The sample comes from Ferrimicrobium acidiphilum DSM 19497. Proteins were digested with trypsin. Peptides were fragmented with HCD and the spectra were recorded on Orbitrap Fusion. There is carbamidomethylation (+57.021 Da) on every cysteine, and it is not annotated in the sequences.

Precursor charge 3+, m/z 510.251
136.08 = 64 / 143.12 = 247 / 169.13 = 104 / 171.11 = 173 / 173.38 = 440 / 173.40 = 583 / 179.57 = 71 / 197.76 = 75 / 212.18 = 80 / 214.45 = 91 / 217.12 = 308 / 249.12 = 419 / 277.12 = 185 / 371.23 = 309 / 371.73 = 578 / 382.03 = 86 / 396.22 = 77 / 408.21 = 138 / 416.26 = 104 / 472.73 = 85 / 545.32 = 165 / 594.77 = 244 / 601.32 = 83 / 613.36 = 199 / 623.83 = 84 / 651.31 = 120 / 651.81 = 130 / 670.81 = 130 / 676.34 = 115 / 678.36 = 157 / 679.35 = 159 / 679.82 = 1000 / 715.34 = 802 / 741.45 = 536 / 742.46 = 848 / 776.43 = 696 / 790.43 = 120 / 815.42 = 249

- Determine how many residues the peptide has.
  A total of 14 residues.

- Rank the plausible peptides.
  VAGLDQ(+0.98)EHFDGIAR (0.95)

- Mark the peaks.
  679.82 (y12^2); 715.34 (y13^2); 815.42 (y7); 143.12 (a2); 594.77 (y10^2); 171.11 (b2); 678.36 (y6); 408.21 (y7^2); 670.81 (y12-18^2); 651.81 (y11^2+i); 651.31 (y11^2); 416.26 (y4); 472.73 (y8^2)

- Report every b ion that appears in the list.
  b2.